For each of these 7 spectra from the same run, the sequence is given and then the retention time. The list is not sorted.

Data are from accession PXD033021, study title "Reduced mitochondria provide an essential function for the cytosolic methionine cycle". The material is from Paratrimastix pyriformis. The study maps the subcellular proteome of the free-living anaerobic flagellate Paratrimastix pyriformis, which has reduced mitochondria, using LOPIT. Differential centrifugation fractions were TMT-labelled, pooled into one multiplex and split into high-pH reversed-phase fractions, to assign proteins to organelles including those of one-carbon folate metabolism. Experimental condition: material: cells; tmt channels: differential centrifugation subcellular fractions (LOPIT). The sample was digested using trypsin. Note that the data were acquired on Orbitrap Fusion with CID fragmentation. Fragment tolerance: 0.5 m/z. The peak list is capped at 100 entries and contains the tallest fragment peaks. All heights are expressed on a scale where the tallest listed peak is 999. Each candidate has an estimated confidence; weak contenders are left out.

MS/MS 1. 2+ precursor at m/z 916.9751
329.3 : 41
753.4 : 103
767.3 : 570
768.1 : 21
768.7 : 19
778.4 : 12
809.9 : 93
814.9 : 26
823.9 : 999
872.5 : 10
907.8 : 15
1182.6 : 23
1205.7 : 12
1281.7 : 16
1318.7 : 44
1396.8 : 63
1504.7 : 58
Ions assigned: {"y14": 1504.7, "y14++": 753.4, "b1 +[TMT6plex]-V": 329.3, "b9": 1182.6, "b10 +V": 1281.7, "b11 +D": 1396.8, "b12++ +H": 767.3, "b13++ +I": 823.9, "b13-H2O++": 814.9}
Ranking:
1. [TMT6plex]-VPGPVVEC[Carbamidomethyl]DVDHIPA (99%)
tR = 105.1 min

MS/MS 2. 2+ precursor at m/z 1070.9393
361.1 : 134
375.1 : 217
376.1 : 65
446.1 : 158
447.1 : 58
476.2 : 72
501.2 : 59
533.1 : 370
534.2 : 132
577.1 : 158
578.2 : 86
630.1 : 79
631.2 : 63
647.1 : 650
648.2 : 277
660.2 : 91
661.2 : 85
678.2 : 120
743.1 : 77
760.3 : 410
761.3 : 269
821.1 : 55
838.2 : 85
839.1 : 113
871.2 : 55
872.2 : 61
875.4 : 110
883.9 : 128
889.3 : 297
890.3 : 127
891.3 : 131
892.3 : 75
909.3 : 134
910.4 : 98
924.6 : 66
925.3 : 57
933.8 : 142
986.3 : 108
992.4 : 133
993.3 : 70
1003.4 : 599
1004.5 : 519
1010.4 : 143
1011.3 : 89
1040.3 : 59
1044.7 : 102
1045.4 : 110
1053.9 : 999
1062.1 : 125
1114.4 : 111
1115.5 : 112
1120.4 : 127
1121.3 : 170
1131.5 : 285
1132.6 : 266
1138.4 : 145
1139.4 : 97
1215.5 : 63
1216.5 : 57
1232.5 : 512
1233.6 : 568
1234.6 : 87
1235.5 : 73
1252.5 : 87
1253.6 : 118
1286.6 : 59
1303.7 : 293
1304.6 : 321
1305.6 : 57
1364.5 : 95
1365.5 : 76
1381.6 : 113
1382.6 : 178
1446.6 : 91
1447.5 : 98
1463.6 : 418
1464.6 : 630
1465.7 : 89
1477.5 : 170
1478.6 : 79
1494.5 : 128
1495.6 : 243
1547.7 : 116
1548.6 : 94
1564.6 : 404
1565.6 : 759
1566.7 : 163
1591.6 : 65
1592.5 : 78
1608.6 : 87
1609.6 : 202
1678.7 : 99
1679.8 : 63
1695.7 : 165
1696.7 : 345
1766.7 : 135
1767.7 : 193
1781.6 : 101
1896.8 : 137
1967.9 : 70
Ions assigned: {"y3 +DAR": 361.1, "y4 +D": 476.2, "y5 +G": 533.1, "y6 +N": 647.1, "y7 +L": 760.3, "y8 +E": 889.3, "y9 +N": 1003.4, "y10 +Q": 1131.5, "y11 +T": 1232.5, "y12 +A": 1303.7, "y13 +C[Carbamidomethyl]": 1463.6, "y14 +T": 1564.6, "y15 +M": 1695.7, "y16 +A": 1766.7, "y16++": 883.9, "b3 +C[Carbamidomethyl]DV": 375.1, "b4 +A": 446.1, "b5 +M": 577.1, "b6 +T": 678.2, "b7 +C[Carbamidomethyl]": 838.2, "b8 +A": 909.3, "b9 +T": 1010.4, "b10 +Q": 1138.4, "b11 +N": 1252.5, "b12 +E": 1381.6, "b13 +L": 1494.5, "b14 +N": 1608.6, "y6-NH3": 630.1, "y8-H2O": 871.2, "y8-NH3": 872.2, "y10-NH3": 1114.4, "y11-NH3": 1215.5, "y12-NH3": 1286.6, "y13-NH3": 1446.6, "y15-NH3": 1678.7, "b6-H2O": 660.2, "b8-H2O": 891.3, "b9-H2O": 992.4, "b10-H2O": 1120.4, "b10-NH3": 1121.3, "b12-NH3": 1364.5, "b13-NH3": 1477.5, "b14-NH3": 1591.6, "precursor-H2O++": 1062.1, "b3 isotope": 376.1, "b4 isotope": 447.1, "y5 isotope": 534.2, "y6 isotope": 648.2, "y8 isotope": 890.3, "b8-H2O isotope": 892.3, "b8 isotope": 910.4, "b9 isotope": 1011.3, "b10 isotope": 1139.4, "y11-NH3 isotope": 1216.5, "b12-NH3 isotope": 1365.5, "y13-NH3 isotope": 1447.5, "b13-NH3 isotope": 1478.6, "b14-NH3 isotope": 1592.5, "y15-NH3 isotope": 1679.8}
Ranking:
1. C[Carbamidomethyl]DVAMTC[Carbamidomethyl]ATQNELNGDDAR (99%)
tR = 66.8 min

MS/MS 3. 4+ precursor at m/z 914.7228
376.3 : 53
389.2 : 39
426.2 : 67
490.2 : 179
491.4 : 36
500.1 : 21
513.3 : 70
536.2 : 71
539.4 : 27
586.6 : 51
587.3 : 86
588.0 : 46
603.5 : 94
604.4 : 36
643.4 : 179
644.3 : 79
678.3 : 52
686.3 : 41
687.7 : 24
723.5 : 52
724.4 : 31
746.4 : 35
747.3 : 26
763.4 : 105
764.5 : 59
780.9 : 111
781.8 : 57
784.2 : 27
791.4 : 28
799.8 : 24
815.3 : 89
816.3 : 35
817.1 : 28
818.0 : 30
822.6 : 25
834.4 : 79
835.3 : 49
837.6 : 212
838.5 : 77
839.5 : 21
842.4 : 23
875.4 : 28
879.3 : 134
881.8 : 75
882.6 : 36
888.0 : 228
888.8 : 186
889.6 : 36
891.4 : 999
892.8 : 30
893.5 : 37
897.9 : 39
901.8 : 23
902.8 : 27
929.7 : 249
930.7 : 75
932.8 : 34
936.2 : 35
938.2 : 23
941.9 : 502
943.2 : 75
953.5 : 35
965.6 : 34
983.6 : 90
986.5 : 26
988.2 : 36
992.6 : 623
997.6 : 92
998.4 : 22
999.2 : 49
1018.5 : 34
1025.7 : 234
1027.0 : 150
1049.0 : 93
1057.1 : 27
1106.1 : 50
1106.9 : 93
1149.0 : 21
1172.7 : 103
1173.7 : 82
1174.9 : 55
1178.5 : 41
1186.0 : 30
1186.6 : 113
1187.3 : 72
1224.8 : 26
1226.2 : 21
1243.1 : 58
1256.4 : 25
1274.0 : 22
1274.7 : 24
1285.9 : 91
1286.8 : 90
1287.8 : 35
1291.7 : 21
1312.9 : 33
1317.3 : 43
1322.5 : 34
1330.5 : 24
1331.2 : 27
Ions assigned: {"y1 +K[TMT6plex]": 376.3, "y2 +N": 490.2, "y3 +L": 603.5, "y4 +C[Carbamidomethyl]": 763.4, "y5 +A": 834.4, "y6 +Y": 997.6, "y9 +GGI": 1224.8, "y14++": 891.4, "y15++ +T": 941.9, "y17++ +IT": 1049.0, "b2 +[TMT6plex]-PV": 426.2, "b3 +L": 539.4, "b5 +M[Oxidation]E": 815.3, "b7 +PI": 1025.7, "b8 +F": 1172.7, "b9 +L": 1285.9, "b9++": 643.4, "b11++ +C[Carbamidomethyl]D": 780.9, "b12++ +I": 837.6, "b13++ +T": 888.0, "b14-H2O++": 929.7, "y2 isotope": 491.4, "y3 isotope": 604.4, "y4 isotope": 764.5, "b5 isotope": 816.3, "y5 isotope": 835.3, "b8 isotope": 1173.7, "b9 isotope": 1286.8}
Ranking:
1. [TMT6plex]-PVLM[Oxidation]EPIFLC[Carbamidomethyl]DITTPQEAMGGIYAC[Carbamidomethyl]LNK[TMT6plex] (99%)
tR = 171.4 min

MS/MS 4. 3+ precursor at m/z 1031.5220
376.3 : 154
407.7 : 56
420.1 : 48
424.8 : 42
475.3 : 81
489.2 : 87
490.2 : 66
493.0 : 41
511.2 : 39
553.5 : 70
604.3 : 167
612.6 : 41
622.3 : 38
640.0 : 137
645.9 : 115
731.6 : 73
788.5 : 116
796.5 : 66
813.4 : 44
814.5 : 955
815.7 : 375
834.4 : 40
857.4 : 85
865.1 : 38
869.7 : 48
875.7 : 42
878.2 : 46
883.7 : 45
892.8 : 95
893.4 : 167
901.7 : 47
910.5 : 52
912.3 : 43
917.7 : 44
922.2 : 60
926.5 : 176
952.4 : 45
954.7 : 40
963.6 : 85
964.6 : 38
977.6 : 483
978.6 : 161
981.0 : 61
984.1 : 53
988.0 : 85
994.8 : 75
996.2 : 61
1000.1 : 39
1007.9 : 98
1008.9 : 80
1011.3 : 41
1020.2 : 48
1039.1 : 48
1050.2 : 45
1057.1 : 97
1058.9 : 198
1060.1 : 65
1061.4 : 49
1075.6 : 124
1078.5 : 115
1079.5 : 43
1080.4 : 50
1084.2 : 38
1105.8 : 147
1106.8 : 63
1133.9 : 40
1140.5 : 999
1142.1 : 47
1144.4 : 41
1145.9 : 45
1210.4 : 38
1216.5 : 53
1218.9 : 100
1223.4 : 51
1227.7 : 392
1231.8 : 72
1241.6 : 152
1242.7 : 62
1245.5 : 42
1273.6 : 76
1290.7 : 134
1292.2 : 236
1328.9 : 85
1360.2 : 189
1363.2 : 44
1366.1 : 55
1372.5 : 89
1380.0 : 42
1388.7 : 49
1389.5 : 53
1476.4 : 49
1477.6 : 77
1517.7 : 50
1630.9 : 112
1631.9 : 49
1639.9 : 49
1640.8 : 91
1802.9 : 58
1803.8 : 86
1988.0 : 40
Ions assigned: {"y1 +K[TMT6plex]": 376.3, "y2 +V": 475.3, "y3 +E": 604.3, "y5 +PI": 814.5, "y6 +Y": 977.6, "y6++": 489.2, "y7 +Q": 1105.8, "y7++": 553.5, "y9 +GQ": 1290.7, "y9++": 645.9, "y12++ +LTA": 788.5, "y14++ +FE": 926.5, "y15++ +Y": 1007.9, "b4": 511.2, "b9": 1078.5, "b10 +Y": 1241.6, "b11 +F": 1388.7, "b12 +E": 1517.7, "b15 +LTA": 1802.9, "b17 +GQ": 1988.0, "b18++ +Q": 1058.9, "b19++ +Y": 1140.5, "y5-H2O": 796.5, "b5-H2O": 622.3, "b7-NH3": 834.4, "b14-H2O++": 857.4, "y5 isotope": 815.7, "y6 isotope": 978.6, "b9 isotope": 1079.5, "y7 isotope": 1106.8, "b10 isotope": 1242.7, "b11 isotope": 1389.5}
Ranking:
1. EYAFEPNNLYFELTAGQQYPIEVK[TMT6plex] (99%)
tR = 154.6 min

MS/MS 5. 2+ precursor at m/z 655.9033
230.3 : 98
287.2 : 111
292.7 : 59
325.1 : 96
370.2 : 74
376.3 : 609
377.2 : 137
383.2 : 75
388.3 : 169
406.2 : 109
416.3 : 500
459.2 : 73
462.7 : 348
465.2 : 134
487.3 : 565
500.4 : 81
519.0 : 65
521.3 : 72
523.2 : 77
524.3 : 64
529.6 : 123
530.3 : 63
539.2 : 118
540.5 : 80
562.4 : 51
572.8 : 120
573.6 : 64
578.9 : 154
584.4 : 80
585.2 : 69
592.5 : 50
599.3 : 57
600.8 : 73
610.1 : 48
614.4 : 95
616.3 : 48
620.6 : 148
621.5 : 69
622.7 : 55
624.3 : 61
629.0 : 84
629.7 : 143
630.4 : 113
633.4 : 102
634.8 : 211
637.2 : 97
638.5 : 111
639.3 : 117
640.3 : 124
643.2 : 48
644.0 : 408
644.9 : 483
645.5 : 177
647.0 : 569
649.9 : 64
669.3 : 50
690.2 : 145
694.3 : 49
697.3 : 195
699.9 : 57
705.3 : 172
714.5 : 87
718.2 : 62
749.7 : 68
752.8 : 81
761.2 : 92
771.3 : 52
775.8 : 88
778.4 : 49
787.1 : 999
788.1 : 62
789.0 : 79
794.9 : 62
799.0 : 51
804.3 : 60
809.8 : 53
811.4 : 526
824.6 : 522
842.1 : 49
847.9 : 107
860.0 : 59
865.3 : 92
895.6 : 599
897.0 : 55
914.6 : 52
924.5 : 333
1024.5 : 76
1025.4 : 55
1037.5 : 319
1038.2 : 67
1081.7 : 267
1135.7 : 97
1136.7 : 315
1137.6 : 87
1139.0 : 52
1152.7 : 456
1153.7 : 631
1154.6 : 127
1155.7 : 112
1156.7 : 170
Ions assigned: {"y4": 500.4, "y5 +N": 614.4, "y7 +PI": 824.6, "y8 +A": 895.6, "b1 +[TMT6plex]-G": 287.2, "b2 +E": 416.3, "b3 +A": 487.3, "b4 +P": 584.4, "b6 +IN": 811.4, "b7 +L": 924.5, "b8 +L": 1037.5, "b9 +V": 1136.7, "y3-NH3": 370.2, "a2": 388.3, "a3": 459.2, "precursor-H2O++": 647.0, "b9 isotope": 1137.6}
Ranking:
1. [TMT6plex]-GEAPINLLVR (99%)
tR = 103.6 min

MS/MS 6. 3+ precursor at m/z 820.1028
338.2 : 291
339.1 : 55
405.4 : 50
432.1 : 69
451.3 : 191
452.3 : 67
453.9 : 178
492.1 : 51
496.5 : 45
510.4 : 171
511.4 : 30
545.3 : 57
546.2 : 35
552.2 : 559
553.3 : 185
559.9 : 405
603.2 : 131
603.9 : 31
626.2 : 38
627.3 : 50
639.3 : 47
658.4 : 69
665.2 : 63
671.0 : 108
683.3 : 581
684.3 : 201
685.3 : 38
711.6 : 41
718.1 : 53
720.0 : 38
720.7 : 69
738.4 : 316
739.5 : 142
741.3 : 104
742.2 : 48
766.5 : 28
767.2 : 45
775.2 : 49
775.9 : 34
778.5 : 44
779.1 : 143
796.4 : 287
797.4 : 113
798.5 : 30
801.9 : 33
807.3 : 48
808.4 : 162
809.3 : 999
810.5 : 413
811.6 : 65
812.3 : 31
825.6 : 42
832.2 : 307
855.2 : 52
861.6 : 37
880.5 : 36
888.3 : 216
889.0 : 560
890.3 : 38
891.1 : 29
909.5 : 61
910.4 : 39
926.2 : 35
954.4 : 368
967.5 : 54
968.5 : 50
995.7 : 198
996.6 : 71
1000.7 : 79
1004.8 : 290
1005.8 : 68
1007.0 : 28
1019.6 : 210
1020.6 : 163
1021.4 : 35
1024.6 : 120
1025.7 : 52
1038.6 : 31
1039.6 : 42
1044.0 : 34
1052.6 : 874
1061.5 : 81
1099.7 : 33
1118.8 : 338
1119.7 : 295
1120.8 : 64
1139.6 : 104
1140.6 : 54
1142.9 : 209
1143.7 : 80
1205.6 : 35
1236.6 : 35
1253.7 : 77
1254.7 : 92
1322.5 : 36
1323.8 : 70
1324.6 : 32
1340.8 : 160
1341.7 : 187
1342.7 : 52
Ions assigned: {"y2 +YR": 338.2, "y3 +L": 451.3, "y4 +T": 552.2, "y5 +M": 683.3, "y6 +L": 796.4, "y7 +L": 909.5, "y8 +D": 1024.6, "y9 +D": 1139.6, "y10 +N": 1253.7, "y10++": 627.3, "y11 +S": 1340.8, "y11++": 671.0, "y14++ +PLV": 825.6, "b3 +[TMT6plex]-FDF": 639.3, "b4 +V": 738.4, "b5 +A": 809.3, "b6++ +P": 453.9, "b7 +L": 1019.6, "b7++": 510.4, "b8 +V": 1118.8, "b8++": 559.9, "b9 +S": 1205.6, "b9++": 603.2, "b13++": 832.2, "b15++ +LM": 954.4, "b16++ +T": 1004.8, "b17++ +L": 1061.5, "b18++ +Y": 1142.9, "y6-H2O": 778.5, "b16-H2O++": 995.7, "y3 isotope": 452.3, "y4 isotope": 553.3, "y5 isotope": 684.3, "b4 isotope": 739.5, "y6 isotope": 797.4, "b5 isotope": 810.5, "b7 isotope": 1020.6, "y8 isotope": 1025.7, "b8 isotope": 1119.7, "y9 isotope": 1140.6}
Ranking:
1. [TMT6plex]-FDFVAPLVSNDDLLMTLYR (99%)
tR = 183.8 min

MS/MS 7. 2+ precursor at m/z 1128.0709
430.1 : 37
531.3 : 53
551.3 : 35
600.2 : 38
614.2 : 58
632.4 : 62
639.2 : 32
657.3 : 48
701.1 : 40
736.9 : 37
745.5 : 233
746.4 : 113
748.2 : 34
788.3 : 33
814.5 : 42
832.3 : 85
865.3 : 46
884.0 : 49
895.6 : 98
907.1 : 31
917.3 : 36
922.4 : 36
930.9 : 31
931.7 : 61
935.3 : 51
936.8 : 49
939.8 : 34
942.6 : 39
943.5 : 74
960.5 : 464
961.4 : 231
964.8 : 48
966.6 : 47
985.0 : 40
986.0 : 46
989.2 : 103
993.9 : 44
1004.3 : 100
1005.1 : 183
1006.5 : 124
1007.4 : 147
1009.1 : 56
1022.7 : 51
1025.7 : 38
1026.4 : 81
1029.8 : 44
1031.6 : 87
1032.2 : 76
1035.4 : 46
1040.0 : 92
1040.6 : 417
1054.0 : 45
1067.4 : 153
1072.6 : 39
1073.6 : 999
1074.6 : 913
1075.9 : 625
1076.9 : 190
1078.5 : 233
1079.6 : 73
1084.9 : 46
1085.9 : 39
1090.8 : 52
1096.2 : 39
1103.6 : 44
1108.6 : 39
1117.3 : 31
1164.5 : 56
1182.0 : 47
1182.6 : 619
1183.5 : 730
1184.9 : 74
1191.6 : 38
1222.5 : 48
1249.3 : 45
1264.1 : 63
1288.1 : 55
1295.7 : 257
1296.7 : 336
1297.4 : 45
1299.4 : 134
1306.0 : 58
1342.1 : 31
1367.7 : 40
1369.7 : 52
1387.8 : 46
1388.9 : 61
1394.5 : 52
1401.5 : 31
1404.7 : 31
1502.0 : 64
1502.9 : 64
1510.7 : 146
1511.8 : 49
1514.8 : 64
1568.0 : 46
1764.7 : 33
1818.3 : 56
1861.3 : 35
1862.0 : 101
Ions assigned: {"y11": 1182.6, "y12 +I": 1295.7, "y14 +SQ": 1510.7, "b3 +[TMT6plex]-SIT": 531.3, "b4 +T": 632.4, "b5 +L": 745.5, "b7 +SQ": 960.5, "b8 +I": 1073.6, "y11-H2O": 1164.5, "b6-H2O": 814.5, "b7-H2O": 942.6, "b7-NH3": 943.5, "b5 isotope": 746.4, "b7 isotope": 961.4, "y14 isotope": 1511.8}
Ranking:
1. [TMT6plex]-SITTLSQIPDSELDMFAAS (99%)
tR = 165.8 min